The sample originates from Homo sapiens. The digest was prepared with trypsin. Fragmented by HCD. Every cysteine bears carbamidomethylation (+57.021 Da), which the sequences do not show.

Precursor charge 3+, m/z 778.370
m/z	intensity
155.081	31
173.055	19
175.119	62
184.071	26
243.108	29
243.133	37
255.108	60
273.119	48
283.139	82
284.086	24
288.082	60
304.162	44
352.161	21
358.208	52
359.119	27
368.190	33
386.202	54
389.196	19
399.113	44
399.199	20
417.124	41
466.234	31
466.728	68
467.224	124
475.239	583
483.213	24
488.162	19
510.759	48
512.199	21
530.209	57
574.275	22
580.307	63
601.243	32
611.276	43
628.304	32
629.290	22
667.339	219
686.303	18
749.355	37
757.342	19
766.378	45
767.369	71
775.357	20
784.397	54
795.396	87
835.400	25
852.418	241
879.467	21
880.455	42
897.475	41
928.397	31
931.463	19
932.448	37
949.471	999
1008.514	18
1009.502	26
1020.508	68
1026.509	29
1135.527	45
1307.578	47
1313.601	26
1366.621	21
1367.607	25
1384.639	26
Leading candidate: GGSALNQGVLEGDDAPGQSLYER
Confidence: 0.99
Modified residues: none | Chemical formula: C97H153N29O38 | Intensity explained: 92% | Backbone bonds with an ion: 16 of 22 | Measured neutral mass: 2332.088 Da
What each peak is:
155.081	31	int(PG)
173.055	19	int(GD)
175.119	62	y1
184.071	26	b3-H2O
243.108	29	int(NQ)
243.133	37	int(LE)
255.108	60	b4-H2O
273.119	48	b4
283.139	82	int(PGQ)
284.086	24	none
288.082	60	int(GDD)
304.162	44	y2
352.161	21	none
358.208	52	a5
359.119	27	int(GDDA)
368.190	33	b5-H2O
386.202	54	b5
389.196	19	y6-H2O^2+
399.113	44	none
399.199	20	int(NQGV)
417.124	41	int(EGDD)
466.234	31	y8-H2O^2+
466.728	68	y8-NH3^2+
467.224	124	y3
475.239	583	y8^2+
483.213	24	b6-NH3
488.162	19	none
510.759	48	y9^2+
512.199	21	none
530.209	57	none
574.275	22	none
580.307	63	y4
601.243	32	none
611.276	43	b7-NH3
628.304	32	b7
629.290	22	none
667.339	219	y5
686.303	18	none
749.355	37	none
757.342	19	none
766.378	45	b9-H2O
767.369	71	b9-NH3
775.357	20	y14^2+
784.397	54	b9
795.396	87	y6
835.400	25	y7-NH3
852.418	241	y7
879.467	21	b10-H2O
880.455	42	b10-NH3
897.475	41	b10
928.397	31	none
931.463	19	y8-H2O
932.448	37	y8-NH3
949.471	999	y8
1008.514	18	b11-H2O
1009.502	26	b11-NH3
1020.508	68	y9
1026.509	29	b11
1135.527	45	y10
1307.578	47	y12
1313.601	26	b14
1366.621	21	b15-H2O
1367.607	25	b15-NH3
1384.639	26	b15